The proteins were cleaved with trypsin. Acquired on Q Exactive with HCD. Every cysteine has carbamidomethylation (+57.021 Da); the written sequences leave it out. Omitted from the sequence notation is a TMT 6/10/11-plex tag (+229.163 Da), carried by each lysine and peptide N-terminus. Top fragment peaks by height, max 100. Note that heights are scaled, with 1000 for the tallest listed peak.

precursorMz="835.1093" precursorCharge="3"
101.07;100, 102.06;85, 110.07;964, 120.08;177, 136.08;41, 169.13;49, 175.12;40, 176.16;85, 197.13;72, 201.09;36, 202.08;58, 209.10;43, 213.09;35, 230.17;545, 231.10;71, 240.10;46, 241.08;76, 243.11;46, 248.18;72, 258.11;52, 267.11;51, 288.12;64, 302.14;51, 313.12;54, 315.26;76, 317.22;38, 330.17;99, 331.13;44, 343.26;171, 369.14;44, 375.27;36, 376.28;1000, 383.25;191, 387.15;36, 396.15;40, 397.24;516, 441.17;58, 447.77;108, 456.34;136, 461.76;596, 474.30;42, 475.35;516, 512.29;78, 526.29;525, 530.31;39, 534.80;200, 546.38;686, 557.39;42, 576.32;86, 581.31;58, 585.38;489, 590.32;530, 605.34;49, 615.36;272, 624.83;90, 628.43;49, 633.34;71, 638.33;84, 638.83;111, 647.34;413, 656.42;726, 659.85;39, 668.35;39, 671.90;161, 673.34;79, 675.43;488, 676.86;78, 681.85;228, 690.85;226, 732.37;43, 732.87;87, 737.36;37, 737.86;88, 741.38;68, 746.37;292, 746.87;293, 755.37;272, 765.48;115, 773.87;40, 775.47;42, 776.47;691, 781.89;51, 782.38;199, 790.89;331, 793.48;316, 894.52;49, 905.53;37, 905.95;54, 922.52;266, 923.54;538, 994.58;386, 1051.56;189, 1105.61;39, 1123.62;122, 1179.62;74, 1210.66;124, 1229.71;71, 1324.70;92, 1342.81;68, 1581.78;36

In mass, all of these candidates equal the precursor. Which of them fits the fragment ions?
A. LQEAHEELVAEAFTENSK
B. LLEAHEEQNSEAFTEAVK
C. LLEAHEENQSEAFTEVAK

Pick B, LLEAHEEQNSEAFTEAVK.

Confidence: 0.99
Explained peaks: {"376.28": "y(1) +K", "475.35": "y(2) +V", "546.38": "y(3) +A", "675.43": "y(4) +E", "776.47": "y(5) +T", "923.54": "y(6) +F", "994.58": "y(7) +A", "1123.62": "y(8) +E", "1210.66": "y(9) +S", "1324.70": "y(10) +N", "343.26": "b(1) +L", "456.34": "b(2) +L", "585.38": "b(3) +E", "656.42": "b(4) +A", "793.48": "b(5) +H", "397.24": "b(5)^2", "922.52": "b(6) +E", "461.76": "b(6)^2", "1051.56": "b(7) +E", "526.29": "b(7)^2", "1179.62": "b(8) +Q", "590.32": "b(8)^2", "647.34": "b(9)^2 +N", "690.85": "b(10)^2 +S", "755.37": "b(11)^2 +E", "790.89": "b(12)^2 +A", "905.53": "y(6)-H2O", "1105.61": "y(8)-H2O", "775.47": "b(5)-H2O", "581.31": "b(8)-H2O^2", "638.33": "b(9)-H2O^2", "638.83": "b(9)-NH3^2", "681.85": "b(10)-H2O^2", "746.37": "b(11)-H2O^2", "746.87": "b(11)-NH3^2", "781.89": "b(12)-H2O^2", "782.38": "b(12)-NH3^2", "905.95": "b(14)-H2O^2", "315.26": "a(1)", "557.39": "a(3)", "628.43": "a(4)", "765.48": "a(5)", "894.52": "a(6)", "201.09": "internal EA", "202.08": "internal NS", "209.10": "internal AH", "213.09": "internal TE-H2O", "231.10": "internal TE", "240.10": "internal EQ-H2O", "243.11": "internal QN", "258.11": "internal EQ", "267.11": "internal HE", "288.12": "internal SEA", "302.14": "internal TEA", "313.12": "internal NSE-H2O", "331.13": "internal NSE", "369.14": "internal EEQ-H2O", "387.15": "internal EEQ", "396.15": "internal HEE", "101.07": "imm Q", "102.06": "imm E", "110.07": "imm H", "120.08": "imm F", "230.17": "intact tag"}